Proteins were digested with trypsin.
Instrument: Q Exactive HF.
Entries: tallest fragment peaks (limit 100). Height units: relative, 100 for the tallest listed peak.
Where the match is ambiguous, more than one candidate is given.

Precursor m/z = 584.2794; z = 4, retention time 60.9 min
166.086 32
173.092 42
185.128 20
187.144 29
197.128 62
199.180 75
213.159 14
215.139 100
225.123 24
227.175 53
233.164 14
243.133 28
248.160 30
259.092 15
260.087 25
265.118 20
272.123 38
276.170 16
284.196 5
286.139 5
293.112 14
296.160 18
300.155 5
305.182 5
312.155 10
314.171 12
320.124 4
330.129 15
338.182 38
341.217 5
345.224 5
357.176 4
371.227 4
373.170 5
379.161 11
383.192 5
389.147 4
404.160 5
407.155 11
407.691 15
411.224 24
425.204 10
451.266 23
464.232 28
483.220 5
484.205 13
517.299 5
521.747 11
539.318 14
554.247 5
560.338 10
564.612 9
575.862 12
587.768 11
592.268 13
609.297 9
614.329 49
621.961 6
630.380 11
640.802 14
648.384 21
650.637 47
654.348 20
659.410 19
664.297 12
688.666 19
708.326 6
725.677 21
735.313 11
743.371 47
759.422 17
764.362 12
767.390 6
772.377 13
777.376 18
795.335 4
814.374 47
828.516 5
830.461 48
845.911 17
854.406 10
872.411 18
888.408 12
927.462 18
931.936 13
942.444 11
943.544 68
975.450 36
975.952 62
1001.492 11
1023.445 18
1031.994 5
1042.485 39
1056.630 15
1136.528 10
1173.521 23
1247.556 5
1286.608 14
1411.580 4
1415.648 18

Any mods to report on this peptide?
Yes. The peptide carries the following: carbamidomethylation on C15.

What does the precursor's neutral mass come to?
In daltons, 2333.088, from (m/z − 1.00728) × 4.

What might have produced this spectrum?
AAELSGDFKELMDLC(cam)DKYTK
Assignment confidence: 99%

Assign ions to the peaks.
248.160 [y2] | 260.087 [int(SGD)] | 272.123 [b3] | 296.160 [int(AEL-H2O)] | 314.171 [int(AEL)] | 320.124 [int(GDF)] | 371.227 [int(KEL)] | 373.170 [int(LSGD)] | 389.147 [int(DLC(cam))] | 404.160 [int(C(cam)DK)] | 407.155 [int(SGDF)] | 407.691 [y6++] | 411.224 [y3] | 464.232 [y7++] | 521.747 [y8++] | 539.318 [y4] | 650.637 [y16+++] | 654.348 [y5] | 708.326 [y11++] | 772.377 [y12++] | 814.374 [y6] | 845.911 [y13++] | 927.462 [y7] | 931.936 [y15++] | 975.450 [y16++] | 975.952 [y16++ iso1] | 1031.994 [y17++] | 1042.485 [y8] | 1173.521 [y9] | 1286.608 [y10] | 1415.648 [y11]

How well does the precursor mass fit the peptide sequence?
Error in ppm: -1.5 (calculated m/z 584.2803).

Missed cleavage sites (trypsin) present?
2 found, after K9 and K17.